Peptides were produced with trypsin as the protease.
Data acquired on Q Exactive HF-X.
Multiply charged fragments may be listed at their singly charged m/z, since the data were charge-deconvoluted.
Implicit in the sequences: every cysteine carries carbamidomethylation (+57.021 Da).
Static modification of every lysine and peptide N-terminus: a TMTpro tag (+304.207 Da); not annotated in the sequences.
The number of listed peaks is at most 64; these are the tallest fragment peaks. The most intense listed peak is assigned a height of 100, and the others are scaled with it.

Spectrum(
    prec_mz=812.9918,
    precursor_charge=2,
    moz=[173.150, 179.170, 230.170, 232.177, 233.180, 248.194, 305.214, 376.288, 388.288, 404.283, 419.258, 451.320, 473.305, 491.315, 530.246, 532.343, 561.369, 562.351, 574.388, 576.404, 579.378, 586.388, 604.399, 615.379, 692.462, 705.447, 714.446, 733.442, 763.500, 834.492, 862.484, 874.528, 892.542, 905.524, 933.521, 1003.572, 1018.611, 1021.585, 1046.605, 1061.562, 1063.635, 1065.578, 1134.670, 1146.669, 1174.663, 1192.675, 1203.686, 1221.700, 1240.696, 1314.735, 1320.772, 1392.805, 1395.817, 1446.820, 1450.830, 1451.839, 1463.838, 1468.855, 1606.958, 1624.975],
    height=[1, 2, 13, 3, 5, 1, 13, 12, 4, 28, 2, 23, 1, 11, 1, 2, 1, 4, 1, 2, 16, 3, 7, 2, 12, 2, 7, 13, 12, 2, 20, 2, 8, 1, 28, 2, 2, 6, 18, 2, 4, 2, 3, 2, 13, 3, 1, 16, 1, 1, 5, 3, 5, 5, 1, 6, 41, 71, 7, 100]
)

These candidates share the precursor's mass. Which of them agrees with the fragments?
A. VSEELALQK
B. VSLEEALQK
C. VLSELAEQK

VSLEEALQK, labeled B. The counts of b and y ions that match are 12 for A, 16 for B and 10 for C.

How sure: 0.99
Fragment assignments: 451.320 (y_1) | 579.378 (y_2) | 692.462 (y_3) | 763.500 (y_4) | 892.542 (y_5) | 1021.585 (y_6) | 1134.670 (y_7) | 1221.700 (y_8) | 404.283 (b_1) | 491.315 (b_2) | 604.399 (b_3) | 733.442 (b_4) | 862.484 (b_5) | 933.521 (b_6) | 1046.605 (b_7) | 1174.663 (b_8) | 561.369 (y_2-H2O) | 562.351 (y_2-NH3) | 874.528 (y_5-H2O) | 1003.572 (y_6-H2O) | 1203.686 (y_8-H2O) | 473.305 (b_2-H2O) | 586.388 (b_3-H2O) | 376.288 (a_1) | 576.404 (a_3) | 705.447 (a_4) | 834.492 (a_5) | 905.524 (a_6) | 1018.611 (a_7) | 1146.669 (a_8) | 1624.975 (prec) | 305.214 (intact tag)